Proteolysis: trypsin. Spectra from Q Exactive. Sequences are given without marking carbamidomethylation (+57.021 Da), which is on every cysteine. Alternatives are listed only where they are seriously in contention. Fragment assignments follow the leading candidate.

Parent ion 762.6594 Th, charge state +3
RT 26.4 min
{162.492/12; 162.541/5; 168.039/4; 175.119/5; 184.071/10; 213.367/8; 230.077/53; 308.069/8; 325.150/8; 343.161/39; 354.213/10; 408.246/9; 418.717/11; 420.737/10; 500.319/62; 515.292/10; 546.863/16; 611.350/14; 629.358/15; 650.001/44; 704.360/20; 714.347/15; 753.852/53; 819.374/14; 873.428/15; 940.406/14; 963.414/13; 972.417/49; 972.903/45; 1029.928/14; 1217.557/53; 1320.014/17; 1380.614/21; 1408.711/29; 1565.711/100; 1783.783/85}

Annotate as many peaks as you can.
500.319 -> y4 | 629.358 -> y5 | 873.428 -> y7 | 1217.557 -> y10 | 1380.614 -> y11 | 1565.711 -> y13 | 1783.783 -> y15 | 972.417 -> y16^2 | 230.077 -> b2 | 343.161 -> b3 | 611.350 -> y5-H2O | 940.406 -> y16-CH4SO^2 | 963.414 -> y16-H2O^2 | 325.150 -> b3-H2O | 354.213 -> internal PQK

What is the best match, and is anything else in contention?
NDLCM(+15.99)AGQYSEQDEEPQKK
Confidence: very high, 99%

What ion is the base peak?
The ion y13 accounts for m/z 1565.711: the last 13 residues (GQYSEQDEEPQKK), charge 1+.

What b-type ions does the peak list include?
b2 and b3.